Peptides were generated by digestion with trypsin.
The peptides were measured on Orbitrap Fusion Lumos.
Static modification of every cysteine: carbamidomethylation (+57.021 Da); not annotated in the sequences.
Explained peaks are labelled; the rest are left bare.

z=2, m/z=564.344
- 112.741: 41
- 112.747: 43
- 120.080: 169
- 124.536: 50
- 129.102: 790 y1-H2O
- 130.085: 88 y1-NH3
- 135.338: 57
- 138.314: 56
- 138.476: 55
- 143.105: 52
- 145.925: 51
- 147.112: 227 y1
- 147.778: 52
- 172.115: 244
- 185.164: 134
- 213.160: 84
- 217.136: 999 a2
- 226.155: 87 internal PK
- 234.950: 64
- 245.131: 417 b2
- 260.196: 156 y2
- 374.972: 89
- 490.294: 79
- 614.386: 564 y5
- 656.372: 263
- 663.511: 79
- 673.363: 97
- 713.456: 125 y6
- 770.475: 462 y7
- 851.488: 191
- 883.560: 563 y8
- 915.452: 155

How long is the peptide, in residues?
The peptide has 10 residues.

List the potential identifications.
1. MIIGVPKEIK (near certain)

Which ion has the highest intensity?
The ion a2 accounts for m/z 217.136: the first 2 residues (MI), charge 1+, minus CO.